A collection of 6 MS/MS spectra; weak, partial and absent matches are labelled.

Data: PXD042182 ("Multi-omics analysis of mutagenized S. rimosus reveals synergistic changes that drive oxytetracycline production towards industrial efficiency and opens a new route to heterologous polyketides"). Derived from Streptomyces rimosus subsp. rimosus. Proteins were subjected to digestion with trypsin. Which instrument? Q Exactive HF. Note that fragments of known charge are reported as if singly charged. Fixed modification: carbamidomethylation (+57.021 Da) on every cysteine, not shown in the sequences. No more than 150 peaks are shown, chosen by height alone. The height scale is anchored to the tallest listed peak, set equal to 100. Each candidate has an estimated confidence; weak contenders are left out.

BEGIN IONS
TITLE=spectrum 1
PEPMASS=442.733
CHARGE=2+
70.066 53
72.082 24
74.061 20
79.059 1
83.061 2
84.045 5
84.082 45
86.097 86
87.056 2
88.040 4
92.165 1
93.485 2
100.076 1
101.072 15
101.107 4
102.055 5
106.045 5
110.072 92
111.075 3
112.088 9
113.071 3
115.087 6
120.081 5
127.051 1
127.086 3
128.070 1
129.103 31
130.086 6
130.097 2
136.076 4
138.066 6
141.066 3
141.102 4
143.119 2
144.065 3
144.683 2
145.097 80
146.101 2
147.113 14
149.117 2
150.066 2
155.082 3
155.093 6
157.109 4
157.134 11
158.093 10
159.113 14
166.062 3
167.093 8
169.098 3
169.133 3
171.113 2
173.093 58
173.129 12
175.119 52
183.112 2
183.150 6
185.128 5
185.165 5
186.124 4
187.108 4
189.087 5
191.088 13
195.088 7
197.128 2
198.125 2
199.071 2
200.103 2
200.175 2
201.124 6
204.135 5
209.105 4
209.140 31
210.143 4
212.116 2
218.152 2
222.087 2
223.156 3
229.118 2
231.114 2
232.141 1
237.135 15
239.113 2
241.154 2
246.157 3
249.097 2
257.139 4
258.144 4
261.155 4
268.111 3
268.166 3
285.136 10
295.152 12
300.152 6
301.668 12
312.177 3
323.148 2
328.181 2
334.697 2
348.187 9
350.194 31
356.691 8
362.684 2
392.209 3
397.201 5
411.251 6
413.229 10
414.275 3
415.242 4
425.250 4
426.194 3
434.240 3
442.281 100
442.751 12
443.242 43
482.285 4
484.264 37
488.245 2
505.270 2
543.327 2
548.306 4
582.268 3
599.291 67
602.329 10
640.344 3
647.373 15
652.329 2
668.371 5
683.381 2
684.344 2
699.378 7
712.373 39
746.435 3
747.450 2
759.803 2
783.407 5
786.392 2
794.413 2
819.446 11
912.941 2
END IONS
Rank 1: TALDATHR - 0.99
Calculated mass: 883.4512 Da
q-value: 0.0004
Measured neutral mass: 883.451 Da
Annotated peaks:
| m/z | ion |
|---|---|
| 175.119 | y1 |
| 312.177 | y2 |
| 413.229 | y3 |
| 484.264 | y4 |
| 599.291 | y5 |
| 300.152 | y5 2+ |
| 712.373 | y6 |
| 356.691 | y6 2+ |
| 783.407 | y7 |
| 392.209 | y7 2+ |
| 173.093 | b2 |
| 157.109 | y1-H2O |
| 158.093 | y1-NH3 |
| 295.152 | y2-NH3 |
| 582.268 | y5-NH3 |
| 155.082 | b2-H2O |
| 268.166 | b3-H2O |
| 74.061 | a1 |
| 145.097 | a2 |
| 157.134 | internal AL-CO |
| 185.128 | internal AL |
| 201.124 | internal LD-CO |
| 229.118 | internal LD |
| 239.113 | internal TH |
| 86.097 | imm. L/I |
| 88.040 | imm. D |
| 110.072 | imm. H |
| 112.088 | imm. R-NH3 |
| 111.075 | imm. H 13C |
| 146.101 | a2 13C |

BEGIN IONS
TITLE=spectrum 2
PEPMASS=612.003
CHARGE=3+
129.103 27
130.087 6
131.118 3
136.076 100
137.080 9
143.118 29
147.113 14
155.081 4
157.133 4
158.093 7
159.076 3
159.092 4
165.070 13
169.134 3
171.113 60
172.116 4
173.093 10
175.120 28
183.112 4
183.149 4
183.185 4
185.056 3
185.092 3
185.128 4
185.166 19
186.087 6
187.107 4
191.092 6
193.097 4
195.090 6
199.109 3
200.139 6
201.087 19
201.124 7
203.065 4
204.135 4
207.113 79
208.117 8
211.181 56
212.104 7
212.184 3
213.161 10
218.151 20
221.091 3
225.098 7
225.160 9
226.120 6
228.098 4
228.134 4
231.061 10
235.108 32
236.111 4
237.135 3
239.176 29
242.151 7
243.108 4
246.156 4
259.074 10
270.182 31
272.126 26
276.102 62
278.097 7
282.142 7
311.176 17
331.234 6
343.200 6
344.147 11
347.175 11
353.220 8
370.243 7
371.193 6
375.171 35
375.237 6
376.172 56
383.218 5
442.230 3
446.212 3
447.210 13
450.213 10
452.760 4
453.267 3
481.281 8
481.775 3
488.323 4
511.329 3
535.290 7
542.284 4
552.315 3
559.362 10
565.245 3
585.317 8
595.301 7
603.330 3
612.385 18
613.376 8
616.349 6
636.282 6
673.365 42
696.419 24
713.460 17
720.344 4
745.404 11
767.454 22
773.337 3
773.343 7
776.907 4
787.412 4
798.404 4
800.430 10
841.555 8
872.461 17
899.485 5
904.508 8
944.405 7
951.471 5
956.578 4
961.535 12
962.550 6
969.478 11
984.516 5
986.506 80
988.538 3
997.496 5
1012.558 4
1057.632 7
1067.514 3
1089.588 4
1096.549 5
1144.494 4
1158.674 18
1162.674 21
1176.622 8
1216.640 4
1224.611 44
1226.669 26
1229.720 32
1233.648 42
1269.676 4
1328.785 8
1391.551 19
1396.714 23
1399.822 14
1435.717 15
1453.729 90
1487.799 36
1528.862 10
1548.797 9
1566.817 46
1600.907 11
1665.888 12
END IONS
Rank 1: AYAEAVATTDKPTAIIAK - 0.99
Calculated mass: 1832.9884 Da
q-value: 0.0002
Measured neutral mass: 1832.987 Da
Annotated peaks:
| m/z | ion |
|---|---|
| 147.113 | y1 |
| 218.151 | y2 |
| 331.234 | y3 |
| 713.460 | y7 |
| 841.555 | y8 |
| 956.578 | y9 |
| 1057.632 | y10 |
| 1158.674 | y11 |
| 1229.720 | y12 |
| 1328.785 | y13 |
| 1399.822 | y14 |
| 1528.862 | y15 |
| 235.108 | b2 |
| 129.103 | y1-H2O |
| 130.087 | y1-NH3 |
| 200.139 | y2-H2O |
| 201.124 | y2-NH3 |
| 800.430 | b16-NH3 2+ |
| 207.113 | a2 |
| 242.151 | internal AVA |
| 272.126 | internal AEA |
| 343.200 | internal AVAT |
| 371.193 | internal AEAV |
| 442.230 | internal TDKP |
| 136.076 | imm. Y |
| 137.080 | imm. Y 13C |
| 208.117 | a2 13C |
| 236.111 | b2 13C |

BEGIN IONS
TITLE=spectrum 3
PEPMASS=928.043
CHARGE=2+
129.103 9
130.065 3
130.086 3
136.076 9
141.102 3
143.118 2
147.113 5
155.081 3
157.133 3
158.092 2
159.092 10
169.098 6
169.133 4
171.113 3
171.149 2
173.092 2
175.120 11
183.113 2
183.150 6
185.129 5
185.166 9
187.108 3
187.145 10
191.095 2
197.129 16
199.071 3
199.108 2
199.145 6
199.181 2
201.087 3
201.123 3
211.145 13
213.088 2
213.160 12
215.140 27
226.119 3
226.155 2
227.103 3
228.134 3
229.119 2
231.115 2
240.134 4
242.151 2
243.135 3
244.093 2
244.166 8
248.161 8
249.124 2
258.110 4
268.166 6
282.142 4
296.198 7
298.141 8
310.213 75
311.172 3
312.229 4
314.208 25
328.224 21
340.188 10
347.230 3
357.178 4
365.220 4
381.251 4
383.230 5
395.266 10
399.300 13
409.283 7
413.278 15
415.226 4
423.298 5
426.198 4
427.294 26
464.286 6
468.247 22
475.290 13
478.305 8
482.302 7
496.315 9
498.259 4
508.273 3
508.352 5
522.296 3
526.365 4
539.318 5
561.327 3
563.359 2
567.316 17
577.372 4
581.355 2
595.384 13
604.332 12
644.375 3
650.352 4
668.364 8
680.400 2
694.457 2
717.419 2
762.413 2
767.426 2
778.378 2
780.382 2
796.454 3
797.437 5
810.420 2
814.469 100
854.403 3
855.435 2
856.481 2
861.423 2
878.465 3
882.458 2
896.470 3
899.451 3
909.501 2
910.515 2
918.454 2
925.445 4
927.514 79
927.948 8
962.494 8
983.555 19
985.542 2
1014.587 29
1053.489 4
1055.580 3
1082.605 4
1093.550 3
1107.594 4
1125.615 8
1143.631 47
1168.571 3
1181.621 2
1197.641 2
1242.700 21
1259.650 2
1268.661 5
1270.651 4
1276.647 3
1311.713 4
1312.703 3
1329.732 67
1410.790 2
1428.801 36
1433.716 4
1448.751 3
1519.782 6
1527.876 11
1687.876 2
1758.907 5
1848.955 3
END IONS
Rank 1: ITIVVSVESLPLEQVTK - 0.99
Calculated mass: 1854.0714 Da
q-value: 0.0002
Measured neutral mass: 1854.071 Da
Annotated peaks:
| m/z | ion |
|---|---|
| 147.113 | y1 |
| 248.161 | y2 |
| 347.230 | y3 |
| 475.290 | y4 |
| 604.332 | y5 |
| 717.419 | y6 |
| 814.469 | y7 |
| 464.286 | y8 2+ |
| 1014.587 | y9 |
| 1143.631 | y10 |
| 1242.700 | y11 |
| 1329.732 | y12 |
| 1428.801 | y13 |
| 1527.876 | y14 |
| 215.140 | b2 |
| 328.224 | b3 |
| 427.294 | b4 |
| 526.365 | b5 |
| 129.103 | y1-H2O |
| 130.086 | y1-NH3 |
| 796.454 | y7-H2O |
| 797.437 | y7-NH3 |
| 1125.615 | y10-H2O |
| 1311.713 | y12-H2O |
| 1410.790 | y13-H2O |
| 197.129 | b2-H2O |
| 310.213 | b3-H2O |
| 409.283 | b4-H2O |
| 508.352 | b5-H2O |
| 595.384 | b6-H2O |
| 694.457 | b7-H2O |
| 187.145 | a2 |
| 399.300 | a4 |
| 169.098 | internal VS-H2O |
| 171.149 | internal VV-CO |
| 183.113 | internal SL-H2O |
| 183.150 | internal LP-CO |
| 185.166 | internal IV-CO |
| 187.108 | internal VS |
| 199.145 | internal VV |
| 201.123 | internal SL |
| 211.145 | internal LP |
| 213.160 | internal IV |
| 228.134 | internal QV |
| 229.119 | internal VE |
| 243.135 | internal LE |
| 258.110 | internal EQ |
| 296.198 | internal TIV-H2O |
| 312.229 | internal IVV |
| 314.208 | internal TIV |
| 340.188 | internal PLE |
| 357.178 | internal EQV |
| 413.278 | internal TIVV |
| 468.247 | internal PLEQ |
| 567.316 | internal PLEQV |
| 668.364 | internal PLEQVT |

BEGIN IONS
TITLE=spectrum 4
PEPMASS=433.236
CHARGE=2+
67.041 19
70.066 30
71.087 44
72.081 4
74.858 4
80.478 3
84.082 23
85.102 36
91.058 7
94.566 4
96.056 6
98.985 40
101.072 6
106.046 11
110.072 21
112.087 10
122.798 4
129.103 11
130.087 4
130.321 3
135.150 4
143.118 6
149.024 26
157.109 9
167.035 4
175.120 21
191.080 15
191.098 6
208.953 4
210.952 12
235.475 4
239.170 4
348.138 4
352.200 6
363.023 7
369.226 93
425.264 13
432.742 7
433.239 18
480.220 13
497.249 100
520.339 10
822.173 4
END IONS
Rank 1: none found
Measured neutral mass: 864.457 Da

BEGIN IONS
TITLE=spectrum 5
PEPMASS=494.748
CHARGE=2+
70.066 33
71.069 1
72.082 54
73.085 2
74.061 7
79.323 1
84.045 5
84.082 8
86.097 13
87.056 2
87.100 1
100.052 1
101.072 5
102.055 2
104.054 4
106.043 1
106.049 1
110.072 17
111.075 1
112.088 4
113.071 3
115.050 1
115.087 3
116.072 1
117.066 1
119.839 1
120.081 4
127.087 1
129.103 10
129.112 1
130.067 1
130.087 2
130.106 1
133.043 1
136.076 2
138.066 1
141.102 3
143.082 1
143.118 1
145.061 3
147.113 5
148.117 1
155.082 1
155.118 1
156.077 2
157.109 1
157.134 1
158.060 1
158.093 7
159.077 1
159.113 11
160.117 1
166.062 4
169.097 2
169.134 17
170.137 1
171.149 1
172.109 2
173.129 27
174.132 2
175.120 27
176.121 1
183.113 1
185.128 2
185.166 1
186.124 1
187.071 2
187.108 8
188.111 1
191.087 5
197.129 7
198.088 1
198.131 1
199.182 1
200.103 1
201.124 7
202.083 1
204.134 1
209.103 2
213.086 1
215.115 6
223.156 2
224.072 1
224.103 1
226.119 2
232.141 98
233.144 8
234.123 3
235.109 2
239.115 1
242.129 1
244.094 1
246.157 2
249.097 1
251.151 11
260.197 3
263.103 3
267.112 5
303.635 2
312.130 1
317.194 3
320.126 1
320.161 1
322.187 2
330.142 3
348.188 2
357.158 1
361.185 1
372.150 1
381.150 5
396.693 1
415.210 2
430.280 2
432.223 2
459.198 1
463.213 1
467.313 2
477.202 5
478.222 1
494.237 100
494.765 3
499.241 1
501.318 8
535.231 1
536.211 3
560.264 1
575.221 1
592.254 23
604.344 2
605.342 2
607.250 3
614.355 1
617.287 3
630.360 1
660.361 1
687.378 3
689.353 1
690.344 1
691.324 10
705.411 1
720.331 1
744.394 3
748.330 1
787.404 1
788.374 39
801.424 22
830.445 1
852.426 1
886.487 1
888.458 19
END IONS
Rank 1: TVPVCAADR - 0.99
Calculated mass: 987.4808 Da
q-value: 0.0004
Measured neutral mass: 987.481 Da
Annotated peaks:
| m/z | ion |
|---|---|
| 175.120 | y1 |
| 361.185 | y3 |
| 432.223 | y4 |
| 592.254 | y5 |
| 691.324 | y6 |
| 788.374 | y7 |
| 201.124 | b2 |
| 157.109 | y1-H2O |
| 158.093 | y1-NH3 |
| 575.221 | y5-NH3 |
| 183.113 | b2-H2O |
| 74.061 | a1 |
| 173.129 | a2 |
| 357.158 | internal PVC |
| 70.066 | imm. P |
| 72.082 | imm. V |
| 112.088 | imm. R-NH3 |
| 133.043 | imm. C(cam) |
| 71.069 | imm. P 13C |
| 73.085 | imm. V 13C |
| 174.132 | a2 13C |
| 176.121 | y1 13C |

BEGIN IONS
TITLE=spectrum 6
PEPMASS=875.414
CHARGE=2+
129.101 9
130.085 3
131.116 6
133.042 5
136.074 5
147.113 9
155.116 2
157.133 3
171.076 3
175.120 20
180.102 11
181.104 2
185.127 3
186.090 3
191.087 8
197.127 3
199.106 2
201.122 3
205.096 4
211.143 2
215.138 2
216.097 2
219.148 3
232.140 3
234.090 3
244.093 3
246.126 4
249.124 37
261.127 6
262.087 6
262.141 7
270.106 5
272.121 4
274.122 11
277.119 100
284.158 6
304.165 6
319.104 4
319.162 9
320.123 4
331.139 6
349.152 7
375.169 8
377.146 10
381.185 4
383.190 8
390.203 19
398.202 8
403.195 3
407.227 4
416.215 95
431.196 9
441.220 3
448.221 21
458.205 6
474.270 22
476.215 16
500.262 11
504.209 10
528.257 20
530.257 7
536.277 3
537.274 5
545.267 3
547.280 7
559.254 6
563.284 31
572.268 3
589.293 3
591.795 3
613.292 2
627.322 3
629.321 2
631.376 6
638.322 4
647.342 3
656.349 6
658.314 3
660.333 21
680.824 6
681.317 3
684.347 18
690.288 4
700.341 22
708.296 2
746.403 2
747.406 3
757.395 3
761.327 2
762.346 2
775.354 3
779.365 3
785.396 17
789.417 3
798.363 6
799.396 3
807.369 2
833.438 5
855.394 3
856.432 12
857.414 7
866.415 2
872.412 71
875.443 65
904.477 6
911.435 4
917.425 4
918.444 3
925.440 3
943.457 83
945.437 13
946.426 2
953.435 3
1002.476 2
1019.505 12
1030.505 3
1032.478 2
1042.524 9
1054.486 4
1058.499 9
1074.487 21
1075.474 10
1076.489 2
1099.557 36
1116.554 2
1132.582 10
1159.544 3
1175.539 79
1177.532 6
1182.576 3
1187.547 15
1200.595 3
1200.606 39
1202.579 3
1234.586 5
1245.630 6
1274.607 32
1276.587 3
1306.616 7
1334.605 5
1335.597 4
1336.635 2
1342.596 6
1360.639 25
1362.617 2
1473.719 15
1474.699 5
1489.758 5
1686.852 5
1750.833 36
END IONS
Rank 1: FELCTGVSGVHFPGDK - 0.99
Calculated mass: 1748.8192 Da
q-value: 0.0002
Measured neutral mass: 1748.813 Da
Annotated peaks:
| m/z | ion |
|---|---|
| 147.113 | y1 |
| 262.141 | y2 |
| 319.162 | y3 |
| 416.215 | y4 |
| 563.284 | y5 |
| 700.341 | y6 |
| 856.432 | y8 |
| 943.457 | y9 |
| 1042.524 | y10 |
| 1099.557 | y11 |
| 1200.606 | y12 |
| 1360.639 | y13 |
| 680.824 | y13 2+ |
| 1473.719 | y14 |
| 277.119 | b2 |
| 390.203 | b3 |
| 807.369 | b7 |
| 1187.547 | b11 |
| 129.101 | y1-H2O |
| 130.085 | y1-NH3 |
| 398.202 | y4-H2O |
| 545.267 | y5-H2O |
| 591.795 | y12-H2O 2+ |
| 690.288 | b6-H2O |
| 1032.478 | b10-H2O |
| 249.124 | a2 |
| 866.415 | prec-H2O 2+ |
| 234.090 | internal CT-CO |
| 246.126 | internal LC-CO |
| 262.087 | internal CT |
| 274.122 | internal LC |
| 375.169 | internal LCT |
| 133.042 | imm. C(cam) |